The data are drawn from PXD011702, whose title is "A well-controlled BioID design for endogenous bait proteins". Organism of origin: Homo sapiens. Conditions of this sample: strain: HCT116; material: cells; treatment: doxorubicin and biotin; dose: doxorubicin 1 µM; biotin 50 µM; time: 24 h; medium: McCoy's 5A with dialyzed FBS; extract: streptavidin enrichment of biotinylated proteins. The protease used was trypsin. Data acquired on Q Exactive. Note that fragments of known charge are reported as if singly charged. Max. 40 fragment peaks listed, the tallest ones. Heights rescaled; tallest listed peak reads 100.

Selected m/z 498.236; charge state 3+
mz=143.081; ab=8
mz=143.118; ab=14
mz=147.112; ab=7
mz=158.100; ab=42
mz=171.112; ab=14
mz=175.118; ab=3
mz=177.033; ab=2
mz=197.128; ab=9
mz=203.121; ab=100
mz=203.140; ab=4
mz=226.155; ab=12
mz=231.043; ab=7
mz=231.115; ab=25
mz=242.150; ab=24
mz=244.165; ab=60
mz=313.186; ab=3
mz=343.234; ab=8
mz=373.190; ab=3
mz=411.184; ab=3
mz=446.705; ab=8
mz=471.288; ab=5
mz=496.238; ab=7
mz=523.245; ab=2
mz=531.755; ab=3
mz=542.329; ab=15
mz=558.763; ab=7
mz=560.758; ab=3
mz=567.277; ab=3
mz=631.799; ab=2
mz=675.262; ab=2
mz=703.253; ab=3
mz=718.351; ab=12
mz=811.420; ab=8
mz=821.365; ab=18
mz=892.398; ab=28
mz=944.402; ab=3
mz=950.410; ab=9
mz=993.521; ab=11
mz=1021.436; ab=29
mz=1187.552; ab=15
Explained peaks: 143.081: int(AA), 143.118: int(VA-CO), 147.112: y1, 171.112: int(VA), 197.128: int(VP), 203.121: a2, 226.155: y2-H2O, 231.115: b2, 242.150: int(VAA), 244.165: y2, 313.186: int(AAVA), 343.234: y3, 373.190: b4, 471.288: y4, 542.329: y5, 560.758: y8 2+, 631.799: y10 2+, 950.410: y6, 1021.436: y7
Ranking:
- MVAAVAC[+305.0682]AQVPK 0.90
Intensity explained: 64%
Bonds covered: 9 of 11
Source protein: Methylcrotonoyl-CoA carboxylase beta chain, mitochondrial (MCCC2, Q9HCC0)
Protein positions: 425-436
Organism: Homo sapiens
Precursor neutral mass: 1491.686 Da